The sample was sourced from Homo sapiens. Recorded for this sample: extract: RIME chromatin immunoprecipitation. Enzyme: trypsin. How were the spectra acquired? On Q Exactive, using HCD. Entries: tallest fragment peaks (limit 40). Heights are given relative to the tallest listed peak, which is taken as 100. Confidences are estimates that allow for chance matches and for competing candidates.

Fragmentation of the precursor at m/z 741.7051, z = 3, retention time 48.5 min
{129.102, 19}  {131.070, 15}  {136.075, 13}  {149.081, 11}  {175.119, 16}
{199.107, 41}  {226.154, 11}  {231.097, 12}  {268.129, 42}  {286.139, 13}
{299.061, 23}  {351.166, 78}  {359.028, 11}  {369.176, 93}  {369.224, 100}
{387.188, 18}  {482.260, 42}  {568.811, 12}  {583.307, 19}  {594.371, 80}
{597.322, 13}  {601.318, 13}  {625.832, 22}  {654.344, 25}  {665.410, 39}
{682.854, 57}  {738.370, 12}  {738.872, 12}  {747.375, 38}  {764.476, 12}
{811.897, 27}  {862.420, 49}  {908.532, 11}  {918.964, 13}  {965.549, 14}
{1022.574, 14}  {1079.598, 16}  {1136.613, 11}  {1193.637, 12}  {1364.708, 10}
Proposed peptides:
- (fo)-VASTLTEEGGGGGGGGGSVAPKPPR [90%]
PTMs: formylation on the N-terminus; Theoretical neutral mass: 2222.0927 Da; Precursor error: +0.3 ppm; Explained intensity: 84%; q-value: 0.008; From protein: Zinc finger protein 384 (ZNF384, Q8TF68); Protein positions: 168-192; Organism: Homo sapiens; Stretches of unproven order: V1-A2, G17-S18, P21-K22
Peak identities:
{129.102, 19}(?)  {131.070, 15}(?)  {136.075, 13}(?)  {149.081, 11}(?)  {175.119, 16}(y_1)
{199.107, 41}(b_2)  {226.154, 11}(internal PK)  {231.097, 12}(internal TE)  {268.129, 42}(b_3-H2O)  {286.139, 13}(b_3)
{299.061, 23}(?)  {351.166, 78}(?)  {359.028, 11}(?)  {369.176, 93}(b_4-H2O)  {369.224, 100}(y_3)
{387.188, 18}(b_4)  {482.260, 42}(b_5-H2O)  {568.811, 12}(y_13^2+)  {583.307, 19}(b_6-H2O)  {594.371, 80}(y_5)
{597.322, 13}(y_14^2+)  {601.318, 13}(b_6)  {625.832, 22}(y_15^2+)  {654.344, 25}(y_16^2+)  {665.410, 39}(y_6)
{682.854, 57}(y_17^2+)  {738.370, 12}(y_18-H2O^2+)  {738.872, 12}(y_18-H2O^2+ M+1)  {747.375, 38}(y_18^2+)  {764.476, 12}(y_7)
{811.897, 27}(y_19^2+)  {862.420, 49}(y_20^2+)  {908.532, 11}(y_9)  {918.964, 13}(y_21^2+)  {965.549, 14}(y_10)
{1022.574, 14}(y_11)  {1079.598, 16}(y_12)  {1136.613, 11}(y_13)  {1193.637, 12}(y_14)  {1364.708, 10}(y_17)